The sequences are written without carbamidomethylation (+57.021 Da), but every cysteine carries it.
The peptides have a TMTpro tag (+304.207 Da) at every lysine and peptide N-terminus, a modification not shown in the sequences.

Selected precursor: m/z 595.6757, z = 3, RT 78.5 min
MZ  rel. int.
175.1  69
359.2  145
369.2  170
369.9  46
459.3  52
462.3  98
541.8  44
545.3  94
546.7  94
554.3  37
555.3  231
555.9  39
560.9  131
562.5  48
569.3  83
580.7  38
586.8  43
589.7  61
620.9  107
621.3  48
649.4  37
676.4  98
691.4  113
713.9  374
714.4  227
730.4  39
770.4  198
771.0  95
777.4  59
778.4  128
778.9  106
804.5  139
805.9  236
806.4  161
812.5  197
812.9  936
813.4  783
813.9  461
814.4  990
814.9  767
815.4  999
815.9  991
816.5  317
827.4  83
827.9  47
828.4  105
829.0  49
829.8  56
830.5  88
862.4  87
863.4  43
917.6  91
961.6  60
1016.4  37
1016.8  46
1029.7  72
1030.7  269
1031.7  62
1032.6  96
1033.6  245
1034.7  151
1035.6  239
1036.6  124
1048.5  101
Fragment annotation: 175.1 y1 +R | 359.2 y3 +LA | 545.3 y5 +GE | 676.4 y6 +M | 862.4 y7 +W | 1048.5 y8 +W | 369.2 b1^2 +K | 462.3 b2^2 +W | 555.3 b3^2 +W | 620.9 b4^2 +M | 649.4 b5^2 +G | 713.9 b6^2 +E | 770.4 b7^2 +L | 805.9 b8^2 +A | 863.4 y7+i
What it could be: {"KWWMGELAR": 0.99}
Mods: only the fixed ones; Calculated mass: 1784.0053 Da; Mass error: -0.0 ppm; Intensity explained: 17%; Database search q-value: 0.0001; From protein: Aspartyl/glutamyl-tRNA(Asn/Gln) amidotransferase subunit B (gatB, A0A291QGN3); Position in protein: 369-377; Measured neutral mass: 1784.005 Da

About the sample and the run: Material from Streptomyces formicae was analysed. Sample details: material: whole-cell biomass; medium: SFM agar; time: 5 days growth. Proteolysis was carried out with trypsin. For these measurements the instrument was Orbitrap Eclipse and fragmentation was done by CID. Fragment masses are of low resolution, good to about 0.5 m/z.